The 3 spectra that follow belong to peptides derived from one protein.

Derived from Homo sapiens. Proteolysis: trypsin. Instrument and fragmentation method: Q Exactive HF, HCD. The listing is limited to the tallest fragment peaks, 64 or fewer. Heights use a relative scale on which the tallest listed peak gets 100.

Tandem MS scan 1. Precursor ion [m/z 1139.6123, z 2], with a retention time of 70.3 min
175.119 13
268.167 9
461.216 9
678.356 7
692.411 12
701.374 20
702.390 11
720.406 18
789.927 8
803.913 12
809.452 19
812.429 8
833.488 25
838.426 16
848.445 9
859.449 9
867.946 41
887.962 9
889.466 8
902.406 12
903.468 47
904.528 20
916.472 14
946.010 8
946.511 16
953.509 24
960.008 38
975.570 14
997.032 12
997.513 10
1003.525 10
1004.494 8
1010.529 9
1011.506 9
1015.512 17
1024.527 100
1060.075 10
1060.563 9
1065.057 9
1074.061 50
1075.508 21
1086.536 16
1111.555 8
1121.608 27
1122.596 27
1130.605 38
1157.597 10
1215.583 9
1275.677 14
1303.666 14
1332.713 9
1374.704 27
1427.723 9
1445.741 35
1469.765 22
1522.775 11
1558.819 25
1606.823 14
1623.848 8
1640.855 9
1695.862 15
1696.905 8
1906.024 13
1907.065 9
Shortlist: {"ATISPLHLAAYHGHHQALEVL": "99%"}
Assigned peaks: 268.167 [b3-H2O], 692.411 [a7], 702.390 [b7-H2O], 720.406 [b7], 803.913 [b15++], 809.452 [y7], 833.488 [b8], 848.445 [y15++], 859.449 [b16-NH3++], 867.946 [b16++], 903.468 [b17++], 904.528 [b9], 946.511 [y8], 953.509 [y17++], 960.008 [b18++], 975.570 [b10], 997.032 [y18++], 1003.525 [y9], 1015.512 [b19-H2O++], 1024.527 [b19++], 1065.057 [b20-H2O++], 1074.061 [b20++], 1122.596 [y10-H2O], 1130.605 [p-H2O++], 1275.677 [b12], 1303.666 [y11], 1332.713 [b13], 1374.704 [y12], 1427.723 [y13-H2O], 1445.741 [y13], 1469.765 [b14], 1558.819 [y14], 1606.823 [b15], 1695.862 [y15], 1906.024 [y17]

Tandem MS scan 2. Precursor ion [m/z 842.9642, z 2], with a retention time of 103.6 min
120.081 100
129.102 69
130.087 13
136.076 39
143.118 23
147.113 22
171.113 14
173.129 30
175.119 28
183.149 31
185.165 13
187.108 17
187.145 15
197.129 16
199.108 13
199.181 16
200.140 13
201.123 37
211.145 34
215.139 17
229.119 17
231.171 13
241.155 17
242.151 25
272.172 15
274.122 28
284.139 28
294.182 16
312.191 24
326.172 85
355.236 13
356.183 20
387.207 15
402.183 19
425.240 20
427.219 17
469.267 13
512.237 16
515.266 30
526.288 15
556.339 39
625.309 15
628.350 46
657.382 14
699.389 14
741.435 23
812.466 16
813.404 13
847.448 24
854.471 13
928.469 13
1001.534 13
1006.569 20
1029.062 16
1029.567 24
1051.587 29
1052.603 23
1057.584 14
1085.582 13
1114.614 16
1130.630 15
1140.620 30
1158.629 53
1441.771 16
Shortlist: {"LC(+57.02)LQLIASETPLDVL": "99%"}
Assigned peaks: 231.171 [y2], 274.122 [b2], 387.207 [b3], 515.266 [b4], 556.339 [y5], 628.350 [b5], 657.382 [y6], 741.435 [b6], 812.466 [b7], 1057.584 [y10]

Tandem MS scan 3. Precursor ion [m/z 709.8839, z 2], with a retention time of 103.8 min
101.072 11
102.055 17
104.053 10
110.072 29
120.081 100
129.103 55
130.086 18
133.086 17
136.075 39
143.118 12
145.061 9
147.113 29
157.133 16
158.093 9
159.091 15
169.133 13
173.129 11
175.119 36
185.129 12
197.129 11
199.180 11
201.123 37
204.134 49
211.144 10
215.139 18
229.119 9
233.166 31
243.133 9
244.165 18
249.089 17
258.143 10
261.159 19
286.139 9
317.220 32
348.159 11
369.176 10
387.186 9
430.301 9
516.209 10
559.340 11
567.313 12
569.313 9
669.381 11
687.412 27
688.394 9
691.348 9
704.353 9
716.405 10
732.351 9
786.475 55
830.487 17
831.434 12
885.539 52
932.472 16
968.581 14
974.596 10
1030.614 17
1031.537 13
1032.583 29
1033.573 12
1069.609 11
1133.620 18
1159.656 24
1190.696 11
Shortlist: {"N(+0.98)GLTM(+15.99)VVQELLGK": "98%"}
Assigned peaks: 101.072 [imm Q], 102.055 [imm E], 104.053 [imm M], 129.103 [y1-H2O], 130.086 [y1-NH3], 145.061 [a2], 147.113 [y1], 204.134 [y2], 258.143 [a3], 286.139 [b3], 317.220 [y3], 348.159 [internal TM(+15.99)V], 369.176 [b4-H2O], 387.186 [b4], 430.301 [y4], 516.209 [b5-H2O], 559.340 [y5], 567.313 [y10++], 669.381 [y6-H2O], 687.412 [y6], 732.351 [b7], 786.475 [y7], 885.539 [y8], 968.581 [y9-CH4SO], 1032.583 [y9], 1133.620 [y10]

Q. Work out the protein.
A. Serine/threonine-protein phosphatase 6 regulatory ankyrin repeat subunit A (ANKRD28, O15084).

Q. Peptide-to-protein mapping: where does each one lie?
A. LCLQLIASETPLDVL (519-533), ATISPLHLAAYHGHHQALEVL (549-569), NGLTMVVQELLGK (936-948).

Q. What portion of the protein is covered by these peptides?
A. Coverage by residue: 49 of 1053 (5%).